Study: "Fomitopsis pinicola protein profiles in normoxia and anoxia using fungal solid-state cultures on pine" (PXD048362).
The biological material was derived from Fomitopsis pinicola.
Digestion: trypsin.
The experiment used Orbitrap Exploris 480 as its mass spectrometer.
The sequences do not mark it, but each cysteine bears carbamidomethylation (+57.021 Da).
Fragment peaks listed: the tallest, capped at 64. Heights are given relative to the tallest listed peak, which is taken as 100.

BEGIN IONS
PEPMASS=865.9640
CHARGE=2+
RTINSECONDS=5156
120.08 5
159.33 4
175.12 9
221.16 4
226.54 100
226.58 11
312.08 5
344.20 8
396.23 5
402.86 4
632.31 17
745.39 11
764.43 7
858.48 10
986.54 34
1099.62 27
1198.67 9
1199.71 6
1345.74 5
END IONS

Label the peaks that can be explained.
175.12 -> y1+, 858.48 -> y8+, 1198.67 -> y12+, 1345.74 -> y13+, 632.31 -> b6+, 745.39 -> b7+, 986.54 -> b10+, 1099.62 -> b11+, 344.20 -> PFV internal, 120.08 -> imm(F)

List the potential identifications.
SSNPFVIGALLGTQNGR (very strong)